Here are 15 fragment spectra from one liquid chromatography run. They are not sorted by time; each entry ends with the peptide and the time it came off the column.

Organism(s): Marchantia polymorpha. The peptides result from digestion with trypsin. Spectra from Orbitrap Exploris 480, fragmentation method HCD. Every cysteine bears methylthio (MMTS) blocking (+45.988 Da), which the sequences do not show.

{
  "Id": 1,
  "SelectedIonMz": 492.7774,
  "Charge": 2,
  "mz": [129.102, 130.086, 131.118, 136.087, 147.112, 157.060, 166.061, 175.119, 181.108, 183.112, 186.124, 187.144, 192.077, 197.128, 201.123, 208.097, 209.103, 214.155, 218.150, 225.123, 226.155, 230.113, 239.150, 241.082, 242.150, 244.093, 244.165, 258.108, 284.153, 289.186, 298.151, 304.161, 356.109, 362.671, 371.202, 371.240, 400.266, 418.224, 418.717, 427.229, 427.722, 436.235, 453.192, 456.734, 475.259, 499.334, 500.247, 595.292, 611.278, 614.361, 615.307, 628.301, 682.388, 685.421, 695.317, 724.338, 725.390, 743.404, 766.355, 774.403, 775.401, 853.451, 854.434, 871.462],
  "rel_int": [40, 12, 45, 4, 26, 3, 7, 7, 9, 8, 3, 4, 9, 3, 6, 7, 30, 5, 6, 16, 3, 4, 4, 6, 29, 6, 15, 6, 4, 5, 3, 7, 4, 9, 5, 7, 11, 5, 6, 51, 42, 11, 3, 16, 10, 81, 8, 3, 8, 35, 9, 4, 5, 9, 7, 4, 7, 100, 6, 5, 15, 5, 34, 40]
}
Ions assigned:
147.112,y1
244.165,y2
400.266,y3
499.334,y4
614.361,y5
743.404,y6
871.462,y7
436.235,y7^2
242.150,b2
371.202,b6^2
129.102,y1-H2O
130.086,y1-NH3
226.155,y2-H2O
725.390,y6-H2O
853.451,y7-H2O
854.434,y7-NH3
427.229,y7-H2O^2
427.722,y7-NH3^2
225.123,b2-NH3
214.155,a2
230.113,int. QE-CO
258.108,int. QE
500.247,int. EDVR
Interpretation: IQEDVRPK
Assignment confidence: very strong
Not ruled out: n/a
Elution time: 20.3 minutes

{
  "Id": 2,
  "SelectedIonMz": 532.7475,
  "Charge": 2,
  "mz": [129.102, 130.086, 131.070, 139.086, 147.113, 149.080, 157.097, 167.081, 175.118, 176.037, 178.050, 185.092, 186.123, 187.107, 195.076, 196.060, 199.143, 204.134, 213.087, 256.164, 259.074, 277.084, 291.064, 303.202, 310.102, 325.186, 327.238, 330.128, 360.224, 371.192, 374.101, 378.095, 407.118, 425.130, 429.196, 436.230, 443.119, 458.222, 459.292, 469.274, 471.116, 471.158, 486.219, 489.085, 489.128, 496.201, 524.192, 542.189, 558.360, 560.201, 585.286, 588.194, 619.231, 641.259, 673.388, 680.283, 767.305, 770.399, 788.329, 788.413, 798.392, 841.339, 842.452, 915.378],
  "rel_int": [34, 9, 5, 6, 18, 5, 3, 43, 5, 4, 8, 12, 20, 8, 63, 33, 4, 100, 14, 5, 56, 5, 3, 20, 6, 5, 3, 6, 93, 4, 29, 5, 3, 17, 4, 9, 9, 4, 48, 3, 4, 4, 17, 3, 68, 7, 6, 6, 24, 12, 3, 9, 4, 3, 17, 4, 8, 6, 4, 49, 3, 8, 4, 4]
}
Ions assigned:
147.113,y1
204.134,y2
303.202,y3
360.224,y4
459.292,y5
558.360,y6
673.388,y7
788.413,y8
277.084,b2
129.102,y1-H2O
130.086,y1-NH3
186.123,y2-H2O
187.107,y2-NH3
770.399,y8-H2O
213.087,b2-CH4SO
259.074,b2-H2O
374.101,b3-H2O
489.128,b4-H2O
588.194,b5-H2O
157.097,int. VG
199.143,int. VV
256.164,int. VVG
330.128,int. DDV
371.192,int. DVVG
378.095,int. M[Oxidation]DD
429.196,int. DDVV
Interpretation: EM[Oxidation]DDVVGVGK
Assignment confidence: very strong
Not ruled out: n/a
Elution time: 38.2 minutes

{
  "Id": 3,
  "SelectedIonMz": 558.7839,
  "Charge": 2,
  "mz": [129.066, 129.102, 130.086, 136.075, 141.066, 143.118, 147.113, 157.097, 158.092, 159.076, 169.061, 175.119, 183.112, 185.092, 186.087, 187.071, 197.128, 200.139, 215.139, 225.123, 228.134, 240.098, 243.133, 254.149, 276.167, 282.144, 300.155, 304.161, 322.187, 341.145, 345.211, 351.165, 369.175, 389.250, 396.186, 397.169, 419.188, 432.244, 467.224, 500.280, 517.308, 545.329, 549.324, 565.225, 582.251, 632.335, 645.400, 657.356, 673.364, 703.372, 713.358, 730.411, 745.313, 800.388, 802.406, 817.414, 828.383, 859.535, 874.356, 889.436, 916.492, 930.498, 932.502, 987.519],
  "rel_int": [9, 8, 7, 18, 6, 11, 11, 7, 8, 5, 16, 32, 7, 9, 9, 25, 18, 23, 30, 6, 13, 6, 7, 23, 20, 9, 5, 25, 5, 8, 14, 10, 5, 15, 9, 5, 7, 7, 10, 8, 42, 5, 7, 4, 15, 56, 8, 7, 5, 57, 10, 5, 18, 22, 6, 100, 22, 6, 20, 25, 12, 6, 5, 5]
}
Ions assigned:
175.119,y1
276.167,y2
389.250,y3
517.308,y4
632.335,y5
703.372,y6
817.414,y7
930.498,y8
987.519,y9
187.071,b2
300.155,b3
158.092,y1-NH3
500.280,y4-NH3
800.388,y7-NH3
169.061,b2-H2O
282.144,b3-H2O
396.186,b4-H2O
397.169,b4-NH3
467.224,b5-H2O
582.251,b6-H2O
159.076,a2
186.087,int. NA
197.128,int. LT-H2O
200.139,int. IN-CO
215.139,int. LT
228.134,int. IN
Interpretation: EGINADQLTR
Assignment confidence: very strong
Not ruled out: n/a
Elution time: 51.2 minutes

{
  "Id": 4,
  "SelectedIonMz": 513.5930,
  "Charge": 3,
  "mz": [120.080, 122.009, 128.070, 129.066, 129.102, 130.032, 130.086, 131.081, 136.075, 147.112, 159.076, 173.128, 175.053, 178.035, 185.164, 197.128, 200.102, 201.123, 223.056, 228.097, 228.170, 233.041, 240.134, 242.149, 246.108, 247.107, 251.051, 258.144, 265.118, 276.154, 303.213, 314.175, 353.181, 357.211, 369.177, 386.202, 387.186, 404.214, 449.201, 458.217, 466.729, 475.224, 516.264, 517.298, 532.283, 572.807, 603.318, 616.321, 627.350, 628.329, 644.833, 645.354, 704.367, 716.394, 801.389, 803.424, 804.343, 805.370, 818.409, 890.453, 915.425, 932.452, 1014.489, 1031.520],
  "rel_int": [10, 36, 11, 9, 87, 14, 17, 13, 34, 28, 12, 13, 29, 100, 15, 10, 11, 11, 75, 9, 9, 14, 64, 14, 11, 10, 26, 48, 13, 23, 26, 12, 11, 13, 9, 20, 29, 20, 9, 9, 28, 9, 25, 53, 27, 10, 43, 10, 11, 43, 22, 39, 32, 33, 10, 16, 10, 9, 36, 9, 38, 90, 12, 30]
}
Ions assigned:
147.112,y1
276.154,y2
404.214,y3
517.298,y4
645.354,y5
716.394,y6
803.424,y7
890.453,y8
228.170,b2
357.211,b3
129.102,y1-H2O
130.086,y1-NH3
258.144,y2-H2O
386.202,y3-H2O
387.186,y3-NH3
627.350,y5-H2O
628.329,y5-NH3
314.175,y5-H2O^2
805.370,b7-H2O
228.097,int. SSA-H2O
246.108,int. SSA
136.075,imm. Y
Interpretation: VKEYESSAQLQEK
Assignment confidence: very strong
Not ruled out: n/a
Elution time: 30.8 minutes

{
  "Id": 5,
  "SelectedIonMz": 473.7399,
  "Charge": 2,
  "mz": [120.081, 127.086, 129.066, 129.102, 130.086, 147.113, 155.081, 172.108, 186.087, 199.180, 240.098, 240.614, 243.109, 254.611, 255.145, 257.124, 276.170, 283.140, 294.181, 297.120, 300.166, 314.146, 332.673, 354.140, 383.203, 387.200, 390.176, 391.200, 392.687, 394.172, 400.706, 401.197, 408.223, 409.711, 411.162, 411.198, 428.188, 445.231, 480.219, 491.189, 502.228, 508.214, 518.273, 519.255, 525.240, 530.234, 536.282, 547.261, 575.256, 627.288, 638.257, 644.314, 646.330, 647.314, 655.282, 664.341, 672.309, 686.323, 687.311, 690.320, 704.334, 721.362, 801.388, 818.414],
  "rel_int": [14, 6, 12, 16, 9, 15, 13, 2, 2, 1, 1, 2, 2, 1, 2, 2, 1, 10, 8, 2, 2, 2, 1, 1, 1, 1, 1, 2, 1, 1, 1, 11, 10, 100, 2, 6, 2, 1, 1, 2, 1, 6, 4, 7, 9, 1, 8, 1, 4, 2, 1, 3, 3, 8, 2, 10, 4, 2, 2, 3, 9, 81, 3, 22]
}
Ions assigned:
147.113,y1
294.181,y2
408.223,y3
536.282,y4
664.341,y5
332.673,y5^2
721.362,y6
818.414,y7
409.711,y7^2
445.231,y8^2
129.066,b2
283.140,b4
411.198,b5
129.102,y1-H2O
130.086,y1-NH3
276.170,y2-H2O
391.200,y3-NH3
518.273,y4-H2O
519.255,y4-NH3
647.314,y5-NH3
704.334,y6-NH3
801.388,y7-NH3
401.197,y7-NH3^2
394.172,b5-NH3
255.145,a4
383.203,a5
127.086,int. PG-CO
155.081,int. PG
186.087,int. GQ
243.109,int. QN
257.124,int. QQ
314.146,int. GQQ
390.176,int. QNF
428.188,int. GQQN
525.240,int. PGQQN
672.309,int. PGQQNF
120.081,imm. F
Interpretation: GAPGQQNFK
Assignment confidence: very strong
Not ruled out: n/a
Elution time: 24.6 minutes

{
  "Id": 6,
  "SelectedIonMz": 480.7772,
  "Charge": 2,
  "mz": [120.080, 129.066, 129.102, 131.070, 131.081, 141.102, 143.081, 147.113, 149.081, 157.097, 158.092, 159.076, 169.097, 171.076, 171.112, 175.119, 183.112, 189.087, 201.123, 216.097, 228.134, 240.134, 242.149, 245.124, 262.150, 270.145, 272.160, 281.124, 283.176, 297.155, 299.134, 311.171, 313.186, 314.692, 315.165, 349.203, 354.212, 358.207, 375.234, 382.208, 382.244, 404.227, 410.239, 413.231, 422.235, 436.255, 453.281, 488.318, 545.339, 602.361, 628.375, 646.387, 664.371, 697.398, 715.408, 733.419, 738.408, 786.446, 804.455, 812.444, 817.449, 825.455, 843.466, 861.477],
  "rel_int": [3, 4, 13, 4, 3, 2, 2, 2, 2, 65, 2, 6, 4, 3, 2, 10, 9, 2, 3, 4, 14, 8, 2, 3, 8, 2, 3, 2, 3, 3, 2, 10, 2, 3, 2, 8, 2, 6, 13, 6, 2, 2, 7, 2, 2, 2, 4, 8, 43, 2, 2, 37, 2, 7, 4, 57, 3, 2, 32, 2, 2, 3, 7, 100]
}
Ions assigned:
175.119,y1
262.150,y2
375.234,y3
488.318,y4
545.339,y5
646.387,y6
733.419,y7
804.455,y8
861.477,y9
157.097,b2
228.134,b3
315.165,b4
158.092,y1-NH3
245.124,y2-NH3
358.207,y3-NH3
628.375,y6-H2O
314.692,y6-H2O^2
715.408,y7-H2O
843.466,y9-H2O
422.235,y9-H2O^2
297.155,b4-H2O
129.102,a2
129.066,int. GA
131.081,int. AS-CO
159.076,int. AS
171.076,int. ST-H2O
171.112,int. GL
183.112,int. LS-H2O
189.087,int. ST
201.123,int. LS
216.097,int. GAS
272.160,int. TGL
Interpretation: VGASTGLLSR
Assignment confidence: very strong
Not ruled out: n/a
Elution time: 48.2 minutes

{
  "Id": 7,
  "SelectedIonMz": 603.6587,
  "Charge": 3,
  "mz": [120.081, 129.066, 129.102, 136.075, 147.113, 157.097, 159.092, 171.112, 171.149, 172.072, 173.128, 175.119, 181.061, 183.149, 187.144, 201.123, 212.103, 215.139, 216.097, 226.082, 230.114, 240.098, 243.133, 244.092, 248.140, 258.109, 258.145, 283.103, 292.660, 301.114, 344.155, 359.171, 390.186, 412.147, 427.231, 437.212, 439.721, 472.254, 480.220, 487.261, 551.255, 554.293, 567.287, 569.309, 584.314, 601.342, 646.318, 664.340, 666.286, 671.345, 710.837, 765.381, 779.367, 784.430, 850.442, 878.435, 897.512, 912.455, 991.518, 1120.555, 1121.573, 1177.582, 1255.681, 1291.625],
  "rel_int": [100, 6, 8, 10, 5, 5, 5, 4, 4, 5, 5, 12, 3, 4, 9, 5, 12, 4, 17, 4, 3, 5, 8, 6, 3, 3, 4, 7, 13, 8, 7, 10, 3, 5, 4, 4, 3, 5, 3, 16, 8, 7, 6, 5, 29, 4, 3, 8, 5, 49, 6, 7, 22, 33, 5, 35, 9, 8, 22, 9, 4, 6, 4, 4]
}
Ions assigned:
175.119,y1
487.261,y4
584.314,y5
292.660,y5^2
671.345,y6
784.430,y7
897.512,y8
1255.681,y11
216.097,b2
344.155,b3
554.293,b5
765.381,b7
912.455,b8
567.287,y5-NH3
173.128,int. IS-CO
201.123,int. IS
212.103,int. PN
359.171,int. PNF
472.254,int. LPNF
569.309,int. PLPNF
120.081,imm. F
Interpretation: SQQPLPNFLISPPSQR
Assignment confidence: very strong
Not ruled out: n/a
Elution time: 94.3 minutes

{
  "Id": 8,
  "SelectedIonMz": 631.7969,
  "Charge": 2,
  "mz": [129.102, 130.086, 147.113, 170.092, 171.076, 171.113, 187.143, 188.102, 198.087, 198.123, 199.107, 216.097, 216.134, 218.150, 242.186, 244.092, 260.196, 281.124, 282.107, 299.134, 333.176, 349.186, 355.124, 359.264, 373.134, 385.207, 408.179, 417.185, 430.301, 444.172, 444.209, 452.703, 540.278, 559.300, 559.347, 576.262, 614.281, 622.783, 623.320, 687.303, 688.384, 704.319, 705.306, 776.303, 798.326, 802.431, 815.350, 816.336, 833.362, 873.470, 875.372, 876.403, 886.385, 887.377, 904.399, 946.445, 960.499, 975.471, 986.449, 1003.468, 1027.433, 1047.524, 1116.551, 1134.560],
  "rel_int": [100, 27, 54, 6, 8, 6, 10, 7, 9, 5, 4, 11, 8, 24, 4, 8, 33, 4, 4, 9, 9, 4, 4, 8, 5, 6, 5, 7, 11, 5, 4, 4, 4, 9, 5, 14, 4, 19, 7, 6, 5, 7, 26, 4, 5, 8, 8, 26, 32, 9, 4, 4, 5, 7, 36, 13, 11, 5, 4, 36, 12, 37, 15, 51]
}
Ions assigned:
147.113,y1
218.150,y2
333.176,y3
576.262,y5
705.306,y6
833.362,y7
417.185,y7^2
946.445,y8
216.097,b2
129.102,y1-H2O
130.086,y1-NH3
444.209,y4-H2O
815.350,y7-H2O
816.336,y7-NH3
408.179,y7-H2O^2
198.087,b2-H2O
299.134,b3-H2O
540.278,b5-H2O
1027.433,b9-H2O
188.102,a2
355.124,int. ENE-H2O
373.134,int. ENE
Interpretation: QSTLQENEDAK
Assignment confidence: very strong
Not ruled out: n/a
Looks chimeric with: KSSSANEEAVLK, charge 2, m/z 631.83; its peaks: b2 216.134, y2 260.196, y3 359.264, y4 430.301, y5 559.347, y6 688.384, b7 704.319, y7 802.431, y8 873.470, b9 904.399, y9 960.499, b10 1003.468, y10 1047.524, b11 1116.551, y11 1134.560
Elution time: 22.7 minutes

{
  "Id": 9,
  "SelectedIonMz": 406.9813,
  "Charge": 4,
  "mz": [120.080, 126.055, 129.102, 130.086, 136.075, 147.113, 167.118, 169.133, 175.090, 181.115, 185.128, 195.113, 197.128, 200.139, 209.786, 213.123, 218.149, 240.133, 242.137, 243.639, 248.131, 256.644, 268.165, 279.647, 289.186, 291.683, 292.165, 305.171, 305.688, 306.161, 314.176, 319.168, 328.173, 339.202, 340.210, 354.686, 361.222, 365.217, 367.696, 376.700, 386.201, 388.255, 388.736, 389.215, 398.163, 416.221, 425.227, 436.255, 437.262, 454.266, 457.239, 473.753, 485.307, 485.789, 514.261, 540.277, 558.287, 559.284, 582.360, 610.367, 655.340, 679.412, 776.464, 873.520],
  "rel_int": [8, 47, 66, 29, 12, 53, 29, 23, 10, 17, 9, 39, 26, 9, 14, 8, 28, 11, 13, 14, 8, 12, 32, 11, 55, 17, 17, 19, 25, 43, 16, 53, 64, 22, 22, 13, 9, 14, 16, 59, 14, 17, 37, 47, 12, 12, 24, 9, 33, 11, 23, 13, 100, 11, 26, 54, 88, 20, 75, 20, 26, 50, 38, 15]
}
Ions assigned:
147.113,y1
218.149,y2
289.186,y3
388.255,y4
485.307,y5
582.360,y6
291.683,y6^2
679.412,y7
340.210,y7^2
776.464,y8
388.736,y8^2
873.520,y9
437.262,y9^2
485.789,y10^2
386.201,b3
457.239,b4
558.287,b5
279.647,b5^2
655.340,b6
328.173,b6^2
376.700,b7^2
425.227,b8^2
473.753,b9^2
129.102,y1-H2O
130.086,y1-NH3
200.139,y2-H2O
240.133,b2-NH3
120.080,b2-H2O^2
540.277,b5-H2O
319.168,b6-H2O^2
367.696,b7-H2O^2
416.221,b8-H2O^2
167.118,int. PP-CO
169.133,int. PV-CO
195.113,int. PP
197.128,int. PV
268.165,int. PVA
292.165,int. PPP
339.202,int. PVAA
365.217,int. PPVA
389.215,int. PPPP
436.255,int. PPVAA
Interpretation: KQEATPPPPPPPVAAK
Assignment confidence: very strong
Not ruled out: n/a
Elution time: 35.7 minutes

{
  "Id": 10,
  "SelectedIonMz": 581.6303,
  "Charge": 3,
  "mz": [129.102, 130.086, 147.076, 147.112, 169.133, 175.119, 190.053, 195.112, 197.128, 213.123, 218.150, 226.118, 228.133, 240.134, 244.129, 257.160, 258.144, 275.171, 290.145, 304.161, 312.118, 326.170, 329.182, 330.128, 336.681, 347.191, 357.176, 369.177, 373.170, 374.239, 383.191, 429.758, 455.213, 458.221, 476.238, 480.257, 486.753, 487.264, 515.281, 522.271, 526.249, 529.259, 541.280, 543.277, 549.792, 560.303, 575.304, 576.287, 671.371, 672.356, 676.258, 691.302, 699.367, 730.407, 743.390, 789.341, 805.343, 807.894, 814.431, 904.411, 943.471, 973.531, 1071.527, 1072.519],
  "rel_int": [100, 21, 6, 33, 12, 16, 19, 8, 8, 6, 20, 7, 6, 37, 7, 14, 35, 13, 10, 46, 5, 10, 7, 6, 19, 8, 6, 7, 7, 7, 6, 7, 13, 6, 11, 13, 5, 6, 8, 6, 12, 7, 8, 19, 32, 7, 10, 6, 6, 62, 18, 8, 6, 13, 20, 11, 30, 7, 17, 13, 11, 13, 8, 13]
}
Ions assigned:
147.112,y1
218.150,y2
347.191,y3
476.238,y4
575.304,y5
672.356,y6
336.681,y6^2
743.390,y7
814.431,y8
943.471,y9
1072.519,y10
807.894,y15^2
258.144,b2
373.170,b3
543.277,b5
671.371,b6
1071.527,b10
129.102,y1-H2O
130.086,y1-NH3
329.182,y3-H2O
458.221,y4-H2O
240.134,b2-H2O
526.249,b5-NH3
576.287,b11-NH3^2
515.281,a5
169.133,int. PV-CO
197.128,int. PV
312.118,int. EEA-H2O
326.170,int. PVE
330.128,int. EEA
369.177,int. EAAP
455.213,int. PVEE
Interpretation: KEDGIKEEAAPVEEAK
Assignment confidence: very strong
Not ruled out: n/a
Elution time: 31.4 minutes

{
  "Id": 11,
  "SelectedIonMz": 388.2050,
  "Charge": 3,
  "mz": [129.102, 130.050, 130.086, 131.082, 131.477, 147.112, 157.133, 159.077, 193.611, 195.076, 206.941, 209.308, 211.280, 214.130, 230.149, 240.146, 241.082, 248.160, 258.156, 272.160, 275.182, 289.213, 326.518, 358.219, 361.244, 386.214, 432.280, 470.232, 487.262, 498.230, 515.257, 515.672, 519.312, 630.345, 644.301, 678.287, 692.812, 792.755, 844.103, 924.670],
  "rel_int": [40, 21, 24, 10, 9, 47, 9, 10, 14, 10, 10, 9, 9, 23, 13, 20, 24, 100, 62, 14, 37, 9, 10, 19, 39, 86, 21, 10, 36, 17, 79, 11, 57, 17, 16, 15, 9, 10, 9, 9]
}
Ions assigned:
147.112,y1
248.160,y2
361.244,y3
432.280,y4
519.312,y5
258.156,b2
386.214,b3
193.611,b3^2
515.257,b4
644.301,b5
129.102,y1-H2O
130.086,y1-NH3
230.149,y2-H2O
630.345,y6-H2O
240.146,b2-H2O
498.230,b4-NH3
358.219,a3
487.262,a4
131.082,int. SA-CO
159.077,int. SA
272.160,int. SAL
Interpretation: RTQEESALTK
Assignment confidence: very strong
Not ruled out: n/a
Elution time: 17.2 minutes

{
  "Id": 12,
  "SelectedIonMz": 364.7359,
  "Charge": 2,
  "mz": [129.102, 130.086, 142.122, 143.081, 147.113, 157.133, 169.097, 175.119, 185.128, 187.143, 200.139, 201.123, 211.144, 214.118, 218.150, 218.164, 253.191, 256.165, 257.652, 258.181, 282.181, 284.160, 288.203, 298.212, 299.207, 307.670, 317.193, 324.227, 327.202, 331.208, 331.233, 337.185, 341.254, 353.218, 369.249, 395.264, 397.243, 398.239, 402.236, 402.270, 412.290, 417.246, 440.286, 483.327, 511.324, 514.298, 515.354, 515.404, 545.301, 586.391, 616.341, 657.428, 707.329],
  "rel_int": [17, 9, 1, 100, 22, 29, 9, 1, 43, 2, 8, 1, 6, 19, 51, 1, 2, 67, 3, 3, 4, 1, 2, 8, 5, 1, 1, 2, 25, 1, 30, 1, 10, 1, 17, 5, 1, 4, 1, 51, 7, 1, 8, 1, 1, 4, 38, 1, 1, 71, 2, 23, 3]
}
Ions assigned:
147.113,y1
218.150,y2
331.233,y3
402.270,y4
515.354,y5
258.181,y5^2
586.391,y6
657.428,y7
143.081,b2
214.118,b3
327.202,b4
398.239,b5
511.324,b6
129.102,y1-H2O
130.086,y1-NH3
200.139,y2-H2O
201.123,y2-NH3
299.207,a4
483.327,a6
157.133,int. AL-CO
185.128,int. AL
256.165,int. AAL
298.212,int. LAL
369.249,int. ALAL
Interpretation: AAALALAK
Assignment confidence: very strong
Not ruled out: n/a
Elution time: 38.3 minutes

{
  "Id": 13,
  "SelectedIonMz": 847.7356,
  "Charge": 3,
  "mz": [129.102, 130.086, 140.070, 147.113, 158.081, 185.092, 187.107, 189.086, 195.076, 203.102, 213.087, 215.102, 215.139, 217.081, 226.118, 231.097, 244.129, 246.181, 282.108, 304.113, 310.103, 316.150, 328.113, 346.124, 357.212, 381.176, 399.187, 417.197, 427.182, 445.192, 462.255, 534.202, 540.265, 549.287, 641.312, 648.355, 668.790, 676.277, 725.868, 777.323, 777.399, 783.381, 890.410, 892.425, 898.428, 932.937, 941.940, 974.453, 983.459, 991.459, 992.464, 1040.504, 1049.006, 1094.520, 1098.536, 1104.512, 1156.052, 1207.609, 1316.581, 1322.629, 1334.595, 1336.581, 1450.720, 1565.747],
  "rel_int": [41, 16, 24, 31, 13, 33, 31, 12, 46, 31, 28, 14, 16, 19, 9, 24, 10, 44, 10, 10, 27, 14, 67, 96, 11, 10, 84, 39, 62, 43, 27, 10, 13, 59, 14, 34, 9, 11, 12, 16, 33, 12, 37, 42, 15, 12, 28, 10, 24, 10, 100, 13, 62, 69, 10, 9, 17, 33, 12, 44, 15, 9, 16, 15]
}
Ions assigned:
147.113,y1
246.181,y2
462.255,y4
549.287,y5
648.355,y6
777.399,y7
892.425,y8
1094.520,y10
1207.609,y11
1322.629,y12
1450.720,y13
725.868,y13^2
1565.747,y14
783.381,y14^2
898.428,y16^2
941.940,y17^2
992.464,y18^2
1049.006,y19^2
1098.536,y20^2
1156.052,y21^2
231.097,b2
346.124,b3
445.192,b4
1334.595,b12
129.102,y1-H2O
130.086,y1-NH3
357.212,y3-H2O
932.937,y17-H2O^2
983.459,y18-H2O^2
213.087,b2-H2O
328.113,b3-H2O
427.182,b4-H2O
540.265,b5-H2O
641.312,b6-H2O
1316.581,b12-H2O
203.102,a2
417.197,a4
187.107,int. VS
189.086,int. TS
215.102,int. DV
215.139,int. IT
217.081,int. TD
244.129,int. DK
304.113,int. SSE
316.150,int. TDV
Interpretation: ETDVITSTEDKDLTTDEVSSEVK
Assignment confidence: very strong
Not ruled out: n/a
Elution time: 71.4 minutes

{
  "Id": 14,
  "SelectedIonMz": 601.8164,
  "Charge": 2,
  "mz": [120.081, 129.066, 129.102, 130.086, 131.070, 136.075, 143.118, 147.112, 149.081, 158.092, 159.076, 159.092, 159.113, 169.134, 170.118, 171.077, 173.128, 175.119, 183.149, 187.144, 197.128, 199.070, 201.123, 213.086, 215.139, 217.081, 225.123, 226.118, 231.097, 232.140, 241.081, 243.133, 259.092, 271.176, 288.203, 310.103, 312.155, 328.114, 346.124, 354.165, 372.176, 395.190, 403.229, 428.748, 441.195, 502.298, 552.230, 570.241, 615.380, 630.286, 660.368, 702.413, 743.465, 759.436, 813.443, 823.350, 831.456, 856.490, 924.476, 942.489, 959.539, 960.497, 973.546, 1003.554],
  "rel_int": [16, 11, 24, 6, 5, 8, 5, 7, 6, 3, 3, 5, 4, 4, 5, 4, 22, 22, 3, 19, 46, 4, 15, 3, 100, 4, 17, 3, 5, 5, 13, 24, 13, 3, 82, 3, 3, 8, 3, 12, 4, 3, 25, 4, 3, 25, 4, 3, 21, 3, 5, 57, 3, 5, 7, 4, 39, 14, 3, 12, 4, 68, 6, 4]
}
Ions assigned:
175.119,y1
288.203,y2
403.229,y3
502.298,y4
615.380,y5
702.413,y6
831.456,y7
960.497,y8
243.133,b2
372.176,b3
158.092,y1-NH3
271.176,y2-NH3
813.443,y7-H2O
942.489,y8-H2O
225.123,b2-H2O
354.165,b3-H2O
570.241,b5-H2O
215.139,a2
173.128,int. SL-CO
199.070,int. ES-H2O
201.123,int. SL
217.081,int. ES
231.097,int. EE-CO
241.081,int. EE-H2O
259.092,int. EE
328.114,int. EES-H2O
346.124,int. EES
Interpretation: EIEESLVDLR
Assignment confidence: very strong
Not ruled out: n/a
Elution time: 79.8 minutes

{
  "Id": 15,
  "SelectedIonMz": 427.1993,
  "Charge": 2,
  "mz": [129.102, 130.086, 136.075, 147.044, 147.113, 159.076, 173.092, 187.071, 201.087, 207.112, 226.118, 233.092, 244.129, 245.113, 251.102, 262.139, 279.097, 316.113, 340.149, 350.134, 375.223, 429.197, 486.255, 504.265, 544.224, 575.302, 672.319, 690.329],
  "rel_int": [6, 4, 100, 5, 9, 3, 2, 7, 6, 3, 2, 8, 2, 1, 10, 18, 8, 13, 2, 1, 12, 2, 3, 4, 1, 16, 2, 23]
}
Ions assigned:
147.113,y1
262.139,y2
375.223,y3
504.265,y4
575.302,y5
690.329,y6
279.097,b2
350.134,b3
129.102,y1-H2O
130.086,y1-NH3
244.129,y2-H2O
245.113,y2-NH3
486.255,y4-H2O
672.319,y6-H2O
251.102,a2
159.076,int. DA-CO
173.092,int. AE-CO
187.071,int. DA
201.087,int. AE
316.113,int. DAE
429.197,int. DAEL
136.075,imm. Y
Interpretation: YDAELDK
Assignment confidence: very strong
Not ruled out: n/a
Elution time: 33.3 minutes